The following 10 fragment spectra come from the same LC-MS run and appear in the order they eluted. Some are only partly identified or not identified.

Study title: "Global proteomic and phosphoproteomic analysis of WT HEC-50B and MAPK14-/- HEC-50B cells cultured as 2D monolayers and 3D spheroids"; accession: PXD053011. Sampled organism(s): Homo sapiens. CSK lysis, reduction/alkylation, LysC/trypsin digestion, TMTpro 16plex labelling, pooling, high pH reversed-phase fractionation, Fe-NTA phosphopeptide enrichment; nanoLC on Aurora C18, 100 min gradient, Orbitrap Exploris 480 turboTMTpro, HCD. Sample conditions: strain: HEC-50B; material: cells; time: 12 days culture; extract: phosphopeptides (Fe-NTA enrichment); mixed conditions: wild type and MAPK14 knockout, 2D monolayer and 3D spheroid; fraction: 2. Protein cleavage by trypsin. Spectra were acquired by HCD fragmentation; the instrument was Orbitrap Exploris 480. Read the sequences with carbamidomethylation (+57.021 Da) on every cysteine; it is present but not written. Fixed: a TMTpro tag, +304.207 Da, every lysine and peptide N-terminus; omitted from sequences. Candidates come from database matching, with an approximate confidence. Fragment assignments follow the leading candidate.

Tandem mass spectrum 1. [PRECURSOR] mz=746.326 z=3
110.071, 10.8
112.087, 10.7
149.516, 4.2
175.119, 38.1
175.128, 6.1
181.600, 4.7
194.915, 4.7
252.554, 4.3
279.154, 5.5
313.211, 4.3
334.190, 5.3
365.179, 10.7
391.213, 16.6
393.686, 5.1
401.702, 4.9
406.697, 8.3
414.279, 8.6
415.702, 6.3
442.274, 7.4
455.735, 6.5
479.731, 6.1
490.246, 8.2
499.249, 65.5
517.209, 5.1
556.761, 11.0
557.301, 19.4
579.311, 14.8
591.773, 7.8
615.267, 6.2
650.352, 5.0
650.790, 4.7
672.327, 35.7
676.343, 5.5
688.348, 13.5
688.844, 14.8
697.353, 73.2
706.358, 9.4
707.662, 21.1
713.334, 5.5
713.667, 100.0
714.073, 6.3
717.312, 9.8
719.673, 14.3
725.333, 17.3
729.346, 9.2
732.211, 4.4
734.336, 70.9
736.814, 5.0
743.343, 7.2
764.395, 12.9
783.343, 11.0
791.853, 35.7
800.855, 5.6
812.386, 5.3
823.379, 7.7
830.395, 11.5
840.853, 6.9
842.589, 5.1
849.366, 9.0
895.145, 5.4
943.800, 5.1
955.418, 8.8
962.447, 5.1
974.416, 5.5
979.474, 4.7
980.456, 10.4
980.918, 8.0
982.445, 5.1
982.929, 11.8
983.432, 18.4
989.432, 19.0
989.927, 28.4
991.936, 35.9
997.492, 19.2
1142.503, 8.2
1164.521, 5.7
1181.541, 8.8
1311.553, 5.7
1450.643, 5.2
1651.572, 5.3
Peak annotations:
175.119: y1 +R
334.190: y6^2
391.213: y7^2 +N
455.735: y8^2 +E
997.492: y9 +S
499.249: y9^2
556.761: y10^2 +D
442.274: b1 +H
557.301: b2 +D
279.154: b2^2
672.327: b3 +D
729.346: b4 +G
365.179: b4^2
830.395: b5 +T
415.702: b5^2
479.731: b6^2 +Q
313.211: y2-H2O
579.311: y5-NH3
650.352: y6-NH3
764.395: y7-NH3
979.474: y9-H2O
490.246: y9-H2O^2
1181.541: y11-H3PO4
734.336: y14-H3PO4^2
791.853: y15-H3PO4^2
849.366: y16-H3PO4^2
812.386: b5-H2O
406.697: b5-H2O^2
1142.503: b8-H3PO4
615.267: b9-H3PO4^2
736.814: b11-H3PO4^2
414.279: a1
713.667: parent-H3PO4^3
110.071: immonium H
112.087: immonium R-NH3
Interpretation: HDDGTQS(+79.97)DSENAGAHRR
How sure: 0.95
Runners-up: none in contention
Modifications: phosphorylation on S7
Chemical formula: C78[13C]7H135N30[15N]2O37P
Monoisotopic mass: 2235.9579 Da
Backbone bonds with an ion: 12 of 16
Species: Homo sapiens

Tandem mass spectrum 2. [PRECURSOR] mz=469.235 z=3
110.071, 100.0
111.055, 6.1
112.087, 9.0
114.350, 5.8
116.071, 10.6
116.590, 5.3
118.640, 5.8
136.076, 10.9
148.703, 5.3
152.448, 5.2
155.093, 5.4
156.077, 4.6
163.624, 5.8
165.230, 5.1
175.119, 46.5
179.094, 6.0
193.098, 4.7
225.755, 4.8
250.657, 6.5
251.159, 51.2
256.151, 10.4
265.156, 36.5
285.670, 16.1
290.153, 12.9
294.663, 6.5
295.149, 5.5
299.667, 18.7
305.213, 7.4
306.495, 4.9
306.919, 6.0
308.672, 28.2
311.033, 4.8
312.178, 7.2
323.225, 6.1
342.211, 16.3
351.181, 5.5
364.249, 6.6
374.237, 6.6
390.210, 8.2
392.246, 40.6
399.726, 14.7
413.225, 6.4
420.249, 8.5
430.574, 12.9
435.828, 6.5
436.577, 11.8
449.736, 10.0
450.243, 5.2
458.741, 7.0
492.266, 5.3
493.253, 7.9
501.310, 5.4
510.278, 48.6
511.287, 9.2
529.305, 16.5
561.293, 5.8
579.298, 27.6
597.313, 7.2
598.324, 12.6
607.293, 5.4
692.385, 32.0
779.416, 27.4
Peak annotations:
175.119: y1 +R
312.178: y2 +H
413.225: y3 +T
510.278: y4 +P
392.246: b1 +S
529.305: b2 +H
265.156: b2^2
308.672: b3^2 +S
295.149: y2-NH3
492.266: y4-H2O
493.253: y4-NH3
579.298: y5-H3PO4
290.153: y5-H3PO4^2
692.385: y6-H3PO4
779.416: y7-H3PO4
390.210: y7-H3PO4^2
458.741: y8-H3PO4^2
256.151: b2-H2O^2
598.324: b3-H2O
299.667: b3-H2O^2
399.726: b5-H3PO4^2
607.293: b8-H2O^2
364.249: a1
501.310: a2
436.577: parent-H3PO4^3
110.071: immonium H
112.087: immonium R-NH3
305.213: intact tag
Interpretation: SHSLS(+79.97)PTHR
How sure: 0.99
Runners-up: none in contention
Modifications: phosphorylation on S5
Chemical formula: C50[13C]7H94N17[15N]2O20P
Monoisotopic mass: 1404.6836 Da
Backbone bonds with an ion: 7 of 8
Species: Homo sapiens

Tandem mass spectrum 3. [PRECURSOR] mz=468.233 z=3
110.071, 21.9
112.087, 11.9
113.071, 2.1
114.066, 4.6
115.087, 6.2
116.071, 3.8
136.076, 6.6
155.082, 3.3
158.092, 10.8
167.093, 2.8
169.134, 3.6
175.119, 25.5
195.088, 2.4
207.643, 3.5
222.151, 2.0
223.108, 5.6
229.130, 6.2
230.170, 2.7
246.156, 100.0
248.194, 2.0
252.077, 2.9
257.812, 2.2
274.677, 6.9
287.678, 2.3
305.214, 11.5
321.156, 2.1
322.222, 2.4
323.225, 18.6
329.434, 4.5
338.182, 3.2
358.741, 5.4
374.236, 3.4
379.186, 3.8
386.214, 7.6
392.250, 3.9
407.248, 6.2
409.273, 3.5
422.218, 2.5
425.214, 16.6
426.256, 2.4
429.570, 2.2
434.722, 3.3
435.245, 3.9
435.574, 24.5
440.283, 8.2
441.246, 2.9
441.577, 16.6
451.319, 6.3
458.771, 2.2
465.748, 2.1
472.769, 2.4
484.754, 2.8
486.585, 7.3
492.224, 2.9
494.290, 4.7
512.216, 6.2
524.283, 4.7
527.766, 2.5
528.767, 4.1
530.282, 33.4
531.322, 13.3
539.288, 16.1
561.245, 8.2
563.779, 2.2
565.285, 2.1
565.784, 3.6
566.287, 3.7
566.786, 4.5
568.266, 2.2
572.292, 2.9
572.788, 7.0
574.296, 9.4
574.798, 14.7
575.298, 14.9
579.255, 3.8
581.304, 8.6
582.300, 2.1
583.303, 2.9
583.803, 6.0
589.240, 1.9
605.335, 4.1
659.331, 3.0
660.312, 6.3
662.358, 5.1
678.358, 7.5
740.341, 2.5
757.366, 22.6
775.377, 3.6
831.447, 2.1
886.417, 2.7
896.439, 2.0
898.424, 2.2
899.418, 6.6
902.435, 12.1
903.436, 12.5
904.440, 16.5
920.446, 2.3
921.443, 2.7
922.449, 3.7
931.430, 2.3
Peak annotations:
175.119: y1 +R
246.156: y2 +A
492.224: y4 +MD
392.250: b1 +S
274.677: b2^2 +R
158.092: y1-NH3
229.130: y2-NH3
561.245: y5-H3PO4
660.312: y6-H3PO4
757.366: y7-H3PO4
379.186: y7-H3PO4^2
531.322: b2-NH3
407.248: b5-H3PO4^2
472.769: b6-H3PO4^2
530.282: b7-H3PO4^2
435.574: parent-H3PO4^3
112.087: immonium R-NH3
305.214: intact tag
Interpretation: SRPVS(+79.97)MDAR
How sure: 0.99
Runners-up: none in contention
Modifications: phosphorylation on S5
Chemical formula: C48[13C]7H97N16[15N]2O20PS
Monoisotopic mass: 1401.6760 Da
Backbone bonds with an ion: 5 of 8
Species: Homo sapiens

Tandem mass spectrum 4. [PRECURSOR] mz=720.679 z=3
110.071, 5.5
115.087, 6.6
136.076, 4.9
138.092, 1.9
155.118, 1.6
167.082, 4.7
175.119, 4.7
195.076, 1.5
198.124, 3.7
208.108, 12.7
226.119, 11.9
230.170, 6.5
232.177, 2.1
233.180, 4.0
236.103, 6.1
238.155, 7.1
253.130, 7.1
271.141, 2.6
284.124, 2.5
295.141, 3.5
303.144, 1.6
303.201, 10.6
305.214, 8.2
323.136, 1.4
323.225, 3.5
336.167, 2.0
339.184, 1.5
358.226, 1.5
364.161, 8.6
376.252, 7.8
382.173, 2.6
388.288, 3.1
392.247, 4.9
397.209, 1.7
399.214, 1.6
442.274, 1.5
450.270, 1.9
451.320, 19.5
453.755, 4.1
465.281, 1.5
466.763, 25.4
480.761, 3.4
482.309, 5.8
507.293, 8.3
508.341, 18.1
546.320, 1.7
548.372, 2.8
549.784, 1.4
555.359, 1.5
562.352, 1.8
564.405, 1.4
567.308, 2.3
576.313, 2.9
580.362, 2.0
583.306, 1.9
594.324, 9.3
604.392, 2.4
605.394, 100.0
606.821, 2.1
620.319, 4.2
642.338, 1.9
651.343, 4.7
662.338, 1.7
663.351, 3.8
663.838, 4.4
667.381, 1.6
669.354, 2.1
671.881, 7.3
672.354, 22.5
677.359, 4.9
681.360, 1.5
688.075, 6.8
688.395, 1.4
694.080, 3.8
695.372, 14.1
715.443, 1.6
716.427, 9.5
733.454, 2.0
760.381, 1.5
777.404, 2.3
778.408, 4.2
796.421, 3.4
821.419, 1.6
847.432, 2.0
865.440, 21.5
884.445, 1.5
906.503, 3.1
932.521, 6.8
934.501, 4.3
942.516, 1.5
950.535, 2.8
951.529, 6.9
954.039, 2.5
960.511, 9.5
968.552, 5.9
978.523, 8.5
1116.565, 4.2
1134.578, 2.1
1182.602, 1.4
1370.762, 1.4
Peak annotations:
451.320: y1 +K
508.341: y2 +G
605.394: y3 +P
303.201: y3^2
733.454: y4 +Q
376.252: b1 +A
507.293: b2 +M
594.324: b3 +S
695.372: b4 +T
796.421: b5 +T
715.443: y4-H2O
716.427: y4-NH3
450.270: y6-H3PO4^2
576.313: b3-H2O
677.359: b4-H2O
778.408: b5-H2O
865.440: b6-H3PO4
978.523: b7-H3PO4
667.381: a4
198.124: internal PQ-CO
226.119: internal PQ
305.214: intact tag
Interpretation: AMSTTS(+79.97)ISS(+79.97)PQPGK
How sure: 0.65
Runners-up: AMSTTSIS(+79.97)S(+79.97)PQPGK (0.25); AMSTTS(+79.97)IS(+79.97)SPQPGK (0.05)
The doubt is over which residue is modified.
Species: Homo sapiens

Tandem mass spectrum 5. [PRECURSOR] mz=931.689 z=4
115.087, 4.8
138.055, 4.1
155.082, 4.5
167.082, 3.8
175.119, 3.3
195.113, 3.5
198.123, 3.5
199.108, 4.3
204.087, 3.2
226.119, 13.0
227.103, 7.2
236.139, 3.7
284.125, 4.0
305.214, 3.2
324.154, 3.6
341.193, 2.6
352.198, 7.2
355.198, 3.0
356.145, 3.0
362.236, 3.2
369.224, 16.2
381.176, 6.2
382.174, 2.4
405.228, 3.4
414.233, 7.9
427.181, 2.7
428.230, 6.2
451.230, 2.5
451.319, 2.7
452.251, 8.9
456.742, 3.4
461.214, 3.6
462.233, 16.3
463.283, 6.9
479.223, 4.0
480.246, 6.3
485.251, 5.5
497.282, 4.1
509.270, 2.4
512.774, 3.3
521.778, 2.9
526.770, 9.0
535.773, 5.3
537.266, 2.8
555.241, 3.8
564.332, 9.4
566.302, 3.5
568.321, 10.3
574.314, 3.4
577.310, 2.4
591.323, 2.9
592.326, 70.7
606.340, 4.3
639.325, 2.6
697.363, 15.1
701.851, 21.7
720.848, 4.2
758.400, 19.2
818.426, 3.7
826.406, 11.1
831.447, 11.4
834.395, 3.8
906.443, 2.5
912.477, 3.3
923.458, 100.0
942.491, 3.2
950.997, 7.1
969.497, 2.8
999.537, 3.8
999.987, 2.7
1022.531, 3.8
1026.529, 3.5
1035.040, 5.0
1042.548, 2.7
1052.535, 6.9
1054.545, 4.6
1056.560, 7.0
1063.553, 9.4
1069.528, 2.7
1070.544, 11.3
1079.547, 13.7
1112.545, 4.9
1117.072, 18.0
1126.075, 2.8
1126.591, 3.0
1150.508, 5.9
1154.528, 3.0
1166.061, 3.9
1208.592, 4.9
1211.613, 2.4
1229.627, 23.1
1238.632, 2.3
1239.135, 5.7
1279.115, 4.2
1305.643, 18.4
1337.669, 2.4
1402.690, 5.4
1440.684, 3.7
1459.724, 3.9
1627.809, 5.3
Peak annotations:
175.119: y1 +R
369.224: y3 +PP
497.282: y4 +Q
568.321: y5 +A
697.363: y6 +E
826.406: y7 +E
923.458: y8 +P
462.233: y8^2
1022.531: y9 +V
1079.547: y10 +G
1208.592: y11 +E
1305.643: y12 +P
1402.690: y13 +P
701.851: y13^2
1459.724: y14 +G
1627.809: y16 +PA
1166.061: y22^2
362.236: b1 +G
463.283: b2 +T
592.326: b3 +E
352.198: y3-NH3
1117.072: y22-H3PO4^2
1229.627: y24-H3PO4^2
574.314: b3-H2O
758.400: b5-H3PO4
912.477: b7-H3PO4
969.497: b8-H3PO4
1070.544: b9-H3PO4
1150.508: b9-H2O
818.426: b14-H3PO4^2
999.987: b17-H3PO4^2
1112.545: b20-H3PO4^2
564.332: a3
155.082: internal PG
195.113: internal PP
198.123: internal PQ-CO
199.108: internal TP
226.119: internal PQ
227.103: internal EP
284.125: internal PEG
324.154: internal PPE
341.193: internal PSR
356.145: internal PEE
381.176: internal GPPE
427.181: internal PEEA
480.246: internal PPEGV
555.241: internal PEEAQ
566.302: internal PQPSR
305.214: intact tag
Interpretation: GTEPS(+79.97)PGGTPQPSRPVS(+79.97)PAGPPEGVPEEAQPPR
How sure: 0.90
Runners-up: GTEPS(+79.97)PGGTPQPS(+79.97)RPVSPAGPPEGVPEEAQPPR (0.05)
The doubt is over which residue is modified.
Modifications: phosphorylation on S5 and phosphorylation on S17
Chemical formula: C148[13C]7H246N42[15N]2O58P2
Monoisotopic mass: 3722.7303 Da
Backbone bonds with an ion: 18 of 32
Species: Homo sapiens

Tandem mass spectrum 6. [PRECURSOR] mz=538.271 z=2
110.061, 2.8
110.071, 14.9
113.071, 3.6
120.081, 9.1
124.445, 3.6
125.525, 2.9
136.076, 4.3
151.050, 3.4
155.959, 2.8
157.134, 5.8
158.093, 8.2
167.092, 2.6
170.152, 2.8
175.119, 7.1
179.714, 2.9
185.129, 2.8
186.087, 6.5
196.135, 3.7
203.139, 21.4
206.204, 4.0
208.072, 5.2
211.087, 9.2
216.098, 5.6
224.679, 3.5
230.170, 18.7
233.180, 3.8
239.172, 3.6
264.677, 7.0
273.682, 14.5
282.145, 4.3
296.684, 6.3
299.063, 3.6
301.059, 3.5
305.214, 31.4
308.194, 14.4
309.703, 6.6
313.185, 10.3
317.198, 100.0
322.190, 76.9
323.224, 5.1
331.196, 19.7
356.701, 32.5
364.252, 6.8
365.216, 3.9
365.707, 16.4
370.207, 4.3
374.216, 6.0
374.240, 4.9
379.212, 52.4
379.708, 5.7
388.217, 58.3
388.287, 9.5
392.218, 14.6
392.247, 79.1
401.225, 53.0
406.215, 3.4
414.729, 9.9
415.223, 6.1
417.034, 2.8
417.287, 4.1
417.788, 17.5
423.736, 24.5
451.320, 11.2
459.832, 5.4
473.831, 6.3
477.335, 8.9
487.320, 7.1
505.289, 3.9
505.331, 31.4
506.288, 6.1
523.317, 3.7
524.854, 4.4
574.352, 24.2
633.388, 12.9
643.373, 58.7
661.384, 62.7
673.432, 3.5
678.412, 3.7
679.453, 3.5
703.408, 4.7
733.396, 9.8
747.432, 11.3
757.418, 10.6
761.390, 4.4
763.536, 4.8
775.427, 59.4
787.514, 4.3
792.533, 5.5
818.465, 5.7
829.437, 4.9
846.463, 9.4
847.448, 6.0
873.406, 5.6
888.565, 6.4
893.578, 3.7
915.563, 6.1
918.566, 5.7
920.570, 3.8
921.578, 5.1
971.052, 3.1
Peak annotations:
203.139: y2 +AL
392.247: b1 +S
505.331: b2 +I
873.406: b5 +SS(+79.97)N
185.129: y2-H2O
487.320: b2-H2O
574.352: b3-H2O
661.384: b4-H3PO4
775.427: b5-H3PO4
846.463: b6-H3PO4
364.252: a1
477.335: a2
305.214: intact tag
Interpretation: SISS(+79.97)NAL
How sure: 0.90
Runners-up: SIS(+79.97)SNAL (0.10)
The doubt is over which residue is modified.
Modifications: phosphorylation on S4
Chemical formula: C36[13C]7H76N9[15N]2O18P
Monoisotopic mass: 1074.5283 Da
Backbone bonds with an ion: 3 of 6
Species: Homo sapiens

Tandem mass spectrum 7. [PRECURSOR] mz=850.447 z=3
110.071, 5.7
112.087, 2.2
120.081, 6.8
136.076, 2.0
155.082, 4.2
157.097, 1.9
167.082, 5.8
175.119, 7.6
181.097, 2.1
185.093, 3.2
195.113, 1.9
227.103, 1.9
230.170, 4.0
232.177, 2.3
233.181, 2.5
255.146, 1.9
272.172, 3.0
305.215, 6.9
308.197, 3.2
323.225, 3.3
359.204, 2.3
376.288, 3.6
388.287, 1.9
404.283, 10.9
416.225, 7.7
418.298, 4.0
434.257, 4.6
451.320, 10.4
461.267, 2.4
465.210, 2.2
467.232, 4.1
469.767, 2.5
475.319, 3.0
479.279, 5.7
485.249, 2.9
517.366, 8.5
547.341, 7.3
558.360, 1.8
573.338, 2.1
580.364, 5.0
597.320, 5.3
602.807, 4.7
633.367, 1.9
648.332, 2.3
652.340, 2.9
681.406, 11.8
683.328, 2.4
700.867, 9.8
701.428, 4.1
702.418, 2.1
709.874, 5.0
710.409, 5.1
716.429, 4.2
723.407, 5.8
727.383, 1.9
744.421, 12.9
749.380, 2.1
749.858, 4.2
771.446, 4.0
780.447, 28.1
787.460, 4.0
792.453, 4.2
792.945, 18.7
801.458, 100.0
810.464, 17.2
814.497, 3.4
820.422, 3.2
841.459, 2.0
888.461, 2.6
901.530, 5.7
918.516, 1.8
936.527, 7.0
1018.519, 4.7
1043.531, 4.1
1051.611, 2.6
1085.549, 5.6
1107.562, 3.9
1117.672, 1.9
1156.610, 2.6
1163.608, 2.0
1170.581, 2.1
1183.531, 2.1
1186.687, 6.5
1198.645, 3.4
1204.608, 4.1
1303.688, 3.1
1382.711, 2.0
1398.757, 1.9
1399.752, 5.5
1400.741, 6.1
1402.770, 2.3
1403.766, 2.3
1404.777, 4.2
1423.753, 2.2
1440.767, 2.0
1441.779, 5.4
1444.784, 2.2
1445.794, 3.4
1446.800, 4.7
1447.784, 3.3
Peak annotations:
175.119: y1 +R
272.172: y2 +P
681.406: y6
936.527: y9 +PGT
749.858: y15^2
479.279: b2 +SS
744.421: b5 +PPA
1051.611: b8 +PPL
1446.800: b13
255.146: y2-NH3
918.516: y9-H2O
652.340: y14-H3PO4^2
700.867: y15-H3PO4^2
461.267: b2-H2O
716.429: a5
112.087: immonium R-NH3
305.215: intact tag
Interpretation: SSPPAPPLPPGSGS(+79.97)PGTPQALPR
How sure: 0.80
Runners-up: SSPPAPPLPPGS(+79.97)GSPGTPQALPR (0.05)
The doubt is over which residue is modified.
Species: Homo sapiens

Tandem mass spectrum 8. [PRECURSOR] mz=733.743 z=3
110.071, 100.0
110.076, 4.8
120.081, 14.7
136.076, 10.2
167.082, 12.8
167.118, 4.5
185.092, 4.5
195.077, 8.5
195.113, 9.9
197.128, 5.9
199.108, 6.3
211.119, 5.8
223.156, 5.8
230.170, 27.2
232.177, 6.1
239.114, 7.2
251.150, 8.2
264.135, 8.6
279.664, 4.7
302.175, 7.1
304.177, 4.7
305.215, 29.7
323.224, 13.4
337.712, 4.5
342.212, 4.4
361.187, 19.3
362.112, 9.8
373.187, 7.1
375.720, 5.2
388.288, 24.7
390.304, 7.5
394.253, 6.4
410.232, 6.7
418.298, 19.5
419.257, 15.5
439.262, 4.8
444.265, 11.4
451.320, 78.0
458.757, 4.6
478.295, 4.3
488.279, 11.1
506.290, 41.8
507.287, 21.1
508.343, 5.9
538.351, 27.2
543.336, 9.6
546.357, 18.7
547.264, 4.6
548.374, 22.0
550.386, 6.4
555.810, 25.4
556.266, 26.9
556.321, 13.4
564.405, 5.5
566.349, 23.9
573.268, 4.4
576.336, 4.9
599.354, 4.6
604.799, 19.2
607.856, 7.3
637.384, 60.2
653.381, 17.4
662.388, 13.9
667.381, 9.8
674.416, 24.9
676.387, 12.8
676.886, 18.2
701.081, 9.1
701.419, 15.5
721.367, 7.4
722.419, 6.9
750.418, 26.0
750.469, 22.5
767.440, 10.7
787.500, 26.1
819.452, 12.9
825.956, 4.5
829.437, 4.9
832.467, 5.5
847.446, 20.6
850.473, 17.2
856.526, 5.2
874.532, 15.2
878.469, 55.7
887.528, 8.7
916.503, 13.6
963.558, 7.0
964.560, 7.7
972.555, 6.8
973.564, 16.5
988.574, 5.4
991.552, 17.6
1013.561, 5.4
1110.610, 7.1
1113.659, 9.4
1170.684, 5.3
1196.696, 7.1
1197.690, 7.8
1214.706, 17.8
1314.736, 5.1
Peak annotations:
451.320: y1 +K
566.349: y2 +D
637.384: y3 +A
750.469: y4 +L
887.528: y5 +H
444.265: y5^2
988.574: y6 +T
418.298: b1 +L
546.357: b2 +Q
674.416: b3 +Q
787.500: b4 +L
874.532: b5 +S
604.799: y8-H2O^2
1314.736: y10-H3PO4
856.526: b5-H2O
1113.659: b8-H3PO4
1214.706: b9-H3PO4
676.387: b10-H3PO4^2
825.956: b13-H3PO4^2
390.304: a1
701.081: parent-H3PO4^3
110.071: immonium H
305.215: intact tag
676.886: b10-H3PO4^2 isotope
701.419: parent-H3PO4^3 isotope
Interpretation: LQQLSVS(+79.97)ATHLADK
How sure: 0.90
Runners-up: LQQLS(+79.97)VSATHLADK (0.10)
The doubt is over which residue is modified.
Modifications: phosphorylation on S7
Chemical formula: C81[13C]14H162N21[15N]4O31P
Monoisotopic mass: 2198.1957 Da
Backbone bonds with an ion: 11 of 13
Species: Homo sapiens

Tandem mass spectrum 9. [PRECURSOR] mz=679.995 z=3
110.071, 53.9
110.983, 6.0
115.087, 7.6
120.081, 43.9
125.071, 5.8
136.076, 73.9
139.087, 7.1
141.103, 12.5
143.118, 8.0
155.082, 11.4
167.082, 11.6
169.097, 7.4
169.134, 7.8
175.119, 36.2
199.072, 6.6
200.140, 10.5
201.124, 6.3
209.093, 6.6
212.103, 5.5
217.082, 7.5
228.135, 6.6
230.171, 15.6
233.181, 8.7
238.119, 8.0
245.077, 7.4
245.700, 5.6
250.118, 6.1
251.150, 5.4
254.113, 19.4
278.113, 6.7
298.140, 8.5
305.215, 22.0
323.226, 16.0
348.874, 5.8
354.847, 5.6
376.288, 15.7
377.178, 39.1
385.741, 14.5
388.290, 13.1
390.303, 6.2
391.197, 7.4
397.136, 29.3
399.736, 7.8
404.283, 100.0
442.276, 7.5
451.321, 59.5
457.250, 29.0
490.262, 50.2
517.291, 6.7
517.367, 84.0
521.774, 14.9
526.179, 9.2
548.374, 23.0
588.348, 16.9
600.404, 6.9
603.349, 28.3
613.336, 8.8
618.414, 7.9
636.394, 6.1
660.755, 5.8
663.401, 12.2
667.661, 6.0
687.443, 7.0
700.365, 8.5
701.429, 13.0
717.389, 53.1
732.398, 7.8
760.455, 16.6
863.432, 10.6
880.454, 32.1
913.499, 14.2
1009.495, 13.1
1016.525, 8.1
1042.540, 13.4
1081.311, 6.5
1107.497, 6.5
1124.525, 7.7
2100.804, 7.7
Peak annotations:
175.119: y1 +R
377.178: y3 +SD
490.262: y4 +L
603.349: y5 +L
717.389: y6 +N
880.454: y7 +Y
1009.495: y8 +E
1124.525: y9 +D
404.283: b1 +V
517.367: b2 +L
618.414: b3 +T
700.365: y6-NH3
863.432: y7-NH3
1107.497: y9-NH3
600.404: b3-H2O
687.443: b4-H3PO4
376.288: a1
200.140: internal NL-CO
201.124: internal LS
217.082: internal ED-CO
228.135: internal NL
245.077: internal ED
250.118: internal YN-CO
278.113: internal YN
391.197: internal YNL
136.076: immonium Y
305.215: intact tag
Interpretation: VLTS(+79.97)EDEYNLLSDR
How sure: 0.95
Runners-up: none in contention
Modifications: phosphorylation on S4
Chemical formula: C78[13C]7H138N19[15N]2O34P
Monoisotopic mass: 2036.9628 Da
Backbone bonds with an ion: 11 of 13
Species: Homo sapiens

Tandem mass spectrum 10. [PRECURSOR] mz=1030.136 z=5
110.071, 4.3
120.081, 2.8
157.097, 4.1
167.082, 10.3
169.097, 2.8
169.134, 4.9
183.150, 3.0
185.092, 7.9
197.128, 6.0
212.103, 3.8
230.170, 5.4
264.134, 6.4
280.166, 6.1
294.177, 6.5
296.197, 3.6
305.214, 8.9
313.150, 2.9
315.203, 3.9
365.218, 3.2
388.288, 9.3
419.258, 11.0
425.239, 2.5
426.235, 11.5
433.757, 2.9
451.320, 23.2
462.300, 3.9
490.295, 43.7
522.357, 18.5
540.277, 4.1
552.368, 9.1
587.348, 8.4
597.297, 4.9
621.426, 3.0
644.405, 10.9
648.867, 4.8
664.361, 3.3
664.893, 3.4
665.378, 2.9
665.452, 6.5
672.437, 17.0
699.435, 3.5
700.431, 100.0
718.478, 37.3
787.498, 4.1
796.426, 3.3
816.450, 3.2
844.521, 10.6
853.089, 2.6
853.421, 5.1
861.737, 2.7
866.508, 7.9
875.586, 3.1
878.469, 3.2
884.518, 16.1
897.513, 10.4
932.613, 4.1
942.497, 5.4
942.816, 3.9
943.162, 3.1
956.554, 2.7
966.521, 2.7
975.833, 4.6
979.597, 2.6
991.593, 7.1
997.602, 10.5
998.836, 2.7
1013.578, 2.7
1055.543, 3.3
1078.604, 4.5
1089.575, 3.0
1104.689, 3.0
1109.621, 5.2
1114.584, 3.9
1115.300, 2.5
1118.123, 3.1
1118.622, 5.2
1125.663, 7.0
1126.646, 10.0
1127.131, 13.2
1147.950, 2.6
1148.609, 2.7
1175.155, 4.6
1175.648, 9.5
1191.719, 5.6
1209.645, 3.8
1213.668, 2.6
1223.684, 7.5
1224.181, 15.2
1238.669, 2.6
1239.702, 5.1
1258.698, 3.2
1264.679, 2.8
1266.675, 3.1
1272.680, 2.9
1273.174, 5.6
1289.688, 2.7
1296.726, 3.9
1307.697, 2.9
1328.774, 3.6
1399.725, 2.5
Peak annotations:
451.320: y1 +K
522.357: y2 +A
621.426: y3 +V
718.478: y4 +P
942.497: y6 +GS(+79.97)
1089.575: y7 +F
1289.688: y9 +SL
1272.680: y20^2
419.258: b1 +N
490.295: b2 +A
587.348: b3 +P
700.431: b4 +L
884.518: b6 +PS
997.602: b7 +L
1125.663: b8 +Q
1239.702: b9 +N
1296.726: b10 +G
1126.646: b16^2
1175.155: b17^2 +P
787.498: y5-H3PO4
844.521: y6-H3PO4
991.593: y7-H3PO4
1328.774: y10-H3PO4
664.893: y10-H3PO4^2
1223.684: y20-H3PO4^2
866.508: b6-H2O
979.597: b7-H2O
1118.123: b16-NH3^2
462.300: a2
672.437: a4
157.097: internal PS-CO
167.082: internal PS-H2O
169.097: internal AP
169.134: internal PV-CO
185.092: internal PS
197.128: internal PV
212.103: internal PN
313.150: internal PNT
426.235: internal PSLQ
540.277: internal PSLQN
597.297: internal PSLQNG
644.405: internal PNK
956.554: internal PNTPNK
110.071: immonium H
120.081: immonium F
305.214: intact tag
1118.622: b16-NH3^2 isotope
1175.648: b17^2 isotope
1224.181: y20-H3PO4^2 isotope
1273.174: y20^2 isotope
Interpretation: NAPLPSLQNGPNTPNKPSS(+79.97)PPPPQQFVVQHSLFGS(+79.97)PVAK
How sure: 0.60
Runners-up: NAPLPSLQNGPNT(+79.97)PNKPSSPPPPQQFVVQHSLFGS(+79.97)PVAK (0.30); NAPLPSLQNGPNTPNKPS(+79.97)SPPPPQQFVVQHSLFGS(+79.97)PVAK (0.05)
The doubt is over which residue is modified.
Species: Homo sapiens